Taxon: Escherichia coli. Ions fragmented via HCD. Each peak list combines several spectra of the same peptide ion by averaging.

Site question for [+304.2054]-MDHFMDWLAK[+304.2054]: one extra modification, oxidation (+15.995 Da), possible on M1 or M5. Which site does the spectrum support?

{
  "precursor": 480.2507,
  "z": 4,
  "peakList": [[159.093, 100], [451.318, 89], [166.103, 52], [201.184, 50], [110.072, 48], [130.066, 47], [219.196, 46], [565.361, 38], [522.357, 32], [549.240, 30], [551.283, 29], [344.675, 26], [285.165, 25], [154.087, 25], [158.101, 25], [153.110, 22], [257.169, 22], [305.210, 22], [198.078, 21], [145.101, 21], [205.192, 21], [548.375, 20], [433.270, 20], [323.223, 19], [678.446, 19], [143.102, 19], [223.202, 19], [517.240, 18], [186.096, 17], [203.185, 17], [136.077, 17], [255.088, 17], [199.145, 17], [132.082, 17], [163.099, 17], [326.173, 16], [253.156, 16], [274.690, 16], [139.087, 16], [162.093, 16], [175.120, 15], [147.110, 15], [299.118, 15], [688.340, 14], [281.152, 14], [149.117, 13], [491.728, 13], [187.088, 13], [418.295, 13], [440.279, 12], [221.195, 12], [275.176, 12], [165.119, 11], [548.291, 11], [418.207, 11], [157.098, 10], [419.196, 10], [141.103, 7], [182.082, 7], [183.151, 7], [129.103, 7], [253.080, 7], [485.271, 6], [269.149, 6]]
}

[+304.2054]-MDHFM[+15.9949]DWLAK[+304.2054], modified at M5. The evidence from b3++ at 344.675, b2+ at 551.283 and b3+ at 688.340 fits M5 and not M1.

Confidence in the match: 99%
Labelled peaks:
| m/z | ion |
|---|---|
| 159.09 | imm W |
| 451.32 | y1+ |
| 110.07 | imm H |
| 522.36 | y2+ |
| 549.24 | b6++ |
| 551.28 | b2+ |
| 344.68 | b3++ |
| 305.21 | tag ion |
| 688.34 | b3+ |
| 491.73 | b5++ |
| 418.21 | b4++ |